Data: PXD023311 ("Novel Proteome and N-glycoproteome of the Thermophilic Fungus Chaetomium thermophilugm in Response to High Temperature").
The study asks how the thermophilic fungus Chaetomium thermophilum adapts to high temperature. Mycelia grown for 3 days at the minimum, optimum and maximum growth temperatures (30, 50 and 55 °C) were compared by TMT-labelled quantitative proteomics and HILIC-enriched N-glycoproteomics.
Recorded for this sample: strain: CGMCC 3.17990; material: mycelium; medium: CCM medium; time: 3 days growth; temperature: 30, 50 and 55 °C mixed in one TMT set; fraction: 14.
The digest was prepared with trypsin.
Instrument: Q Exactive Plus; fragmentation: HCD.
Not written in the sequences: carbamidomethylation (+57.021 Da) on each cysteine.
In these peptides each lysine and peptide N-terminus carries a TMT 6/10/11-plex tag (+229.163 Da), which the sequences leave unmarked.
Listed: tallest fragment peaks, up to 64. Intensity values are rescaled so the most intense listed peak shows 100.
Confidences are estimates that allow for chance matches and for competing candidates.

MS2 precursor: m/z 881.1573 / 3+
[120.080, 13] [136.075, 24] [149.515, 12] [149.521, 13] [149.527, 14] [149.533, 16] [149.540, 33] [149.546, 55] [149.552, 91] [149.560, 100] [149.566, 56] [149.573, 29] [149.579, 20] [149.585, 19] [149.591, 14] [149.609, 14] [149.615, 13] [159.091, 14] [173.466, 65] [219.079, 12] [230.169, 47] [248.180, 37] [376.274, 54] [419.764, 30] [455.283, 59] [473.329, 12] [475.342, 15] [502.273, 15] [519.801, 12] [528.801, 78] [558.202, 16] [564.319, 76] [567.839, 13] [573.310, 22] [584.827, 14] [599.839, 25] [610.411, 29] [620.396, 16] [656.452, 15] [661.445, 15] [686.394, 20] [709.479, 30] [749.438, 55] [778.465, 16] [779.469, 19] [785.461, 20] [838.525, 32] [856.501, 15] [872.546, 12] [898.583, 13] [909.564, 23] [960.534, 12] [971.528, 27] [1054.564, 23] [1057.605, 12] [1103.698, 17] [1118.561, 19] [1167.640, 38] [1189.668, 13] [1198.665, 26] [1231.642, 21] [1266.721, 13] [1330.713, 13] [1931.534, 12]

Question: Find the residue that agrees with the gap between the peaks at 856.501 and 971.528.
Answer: The observed gap, 115.027, agrees with the residue mass of aspartate (D), 115.027.

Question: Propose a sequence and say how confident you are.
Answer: {"AVPIVEAM(+15.99)AALVIM(+15.99)DAVLAQQAR": "secure, 99%"}

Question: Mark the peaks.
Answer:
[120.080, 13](none) [136.075, 24](none) [149.515, 12](none) [149.521, 13](none) [149.527, 14](none) [149.533, 16](none) [149.540, 33](none) [149.546, 55](none) [149.552, 91](none) [149.560, 100](none) [149.566, 56](none) [149.573, 29](none) [149.579, 20](none) [149.585, 19](none) [149.591, 14](none) [149.609, 14](none) [149.615, 13](none) [159.091, 14](none) [173.466, 65](none) [219.079, 12](none) [230.169, 47](cleaved tag) [248.180, 37](none) [376.274, 54](none) [419.764, 30](none) [455.283, 59](none) [473.329, 12](none) [475.342, 15](none) [502.273, 15](y4) [519.801, 12](none) [528.801, 78](none) [558.202, 16](none) [564.319, 76](none) [567.839, 13](none) [573.310, 22](y5) [584.827, 14](none) [599.839, 25](none) [610.411, 29](b4) [620.396, 16](none) [656.452, 15](none) [661.445, 15](none) [686.394, 20](y6) [709.479, 30](b5) [749.438, 55](none) [778.465, 16](none) [779.469, 19](none) [785.461, 20](y7) [838.525, 32](b6) [856.501, 15](y8) [872.546, 12](none) [898.583, 13](none) [909.564, 23](b7) [960.534, 12](none) [971.528, 27](y9) [1054.564, 23](y10-CH4SO) [1057.605, 12](none) [1103.698, 17](none) [1118.561, 19](y10) [1167.640, 38](y11-CH4SO) [1189.668, 13](none) [1198.665, 26](b10) [1231.642, 21](y11) [1266.721, 13](y12-CH4SO) [1330.713, 13](y12) [1931.534, 12](none)

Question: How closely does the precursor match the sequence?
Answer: Error -1.7 ppm vs. calculated m/z 881.1588.

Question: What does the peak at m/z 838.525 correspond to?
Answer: The annotation at m/z 838.525 is b6, which stands for the first 6 residues (AVPIVE), charge 1+.

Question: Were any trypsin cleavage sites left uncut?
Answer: The peptide contains none.

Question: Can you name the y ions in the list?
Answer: y4, y5, y6, y7, y8, y9, y10, y11 and y12.